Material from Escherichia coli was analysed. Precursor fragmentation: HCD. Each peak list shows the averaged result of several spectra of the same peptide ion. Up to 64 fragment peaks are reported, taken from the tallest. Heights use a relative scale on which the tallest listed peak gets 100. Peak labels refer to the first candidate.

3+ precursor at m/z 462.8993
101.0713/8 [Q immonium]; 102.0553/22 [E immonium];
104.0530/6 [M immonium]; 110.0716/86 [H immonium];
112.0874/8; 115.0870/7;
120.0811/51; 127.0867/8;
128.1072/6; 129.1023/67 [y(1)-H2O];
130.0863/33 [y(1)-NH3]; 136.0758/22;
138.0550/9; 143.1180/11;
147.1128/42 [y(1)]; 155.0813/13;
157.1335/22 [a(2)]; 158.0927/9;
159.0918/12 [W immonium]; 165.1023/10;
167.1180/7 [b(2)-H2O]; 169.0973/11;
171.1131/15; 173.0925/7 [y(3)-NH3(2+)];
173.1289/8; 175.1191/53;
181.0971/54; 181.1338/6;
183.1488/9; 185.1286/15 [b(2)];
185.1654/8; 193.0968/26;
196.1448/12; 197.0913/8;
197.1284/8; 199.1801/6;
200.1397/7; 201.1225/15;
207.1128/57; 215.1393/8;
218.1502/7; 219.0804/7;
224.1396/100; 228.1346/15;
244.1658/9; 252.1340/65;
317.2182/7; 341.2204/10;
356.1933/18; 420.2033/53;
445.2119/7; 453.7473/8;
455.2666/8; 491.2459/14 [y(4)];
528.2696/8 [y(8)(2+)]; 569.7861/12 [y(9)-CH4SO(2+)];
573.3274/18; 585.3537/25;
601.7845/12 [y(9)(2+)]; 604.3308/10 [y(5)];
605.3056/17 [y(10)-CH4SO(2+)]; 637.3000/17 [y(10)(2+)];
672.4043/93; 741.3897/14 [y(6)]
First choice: LAM(+15.99)WQHLENTK
Posterior probability: 99%
PTMs: oxidation on M3 | Elemental formula: C61H95N17O18S | Matched intensity: 32% | Bonds covered: 7 of 10 | From protein: Exu regulon transcriptional regulator (exuR, P0ACL2) | Residues the ladder does not order: W4-Q5, E8-T10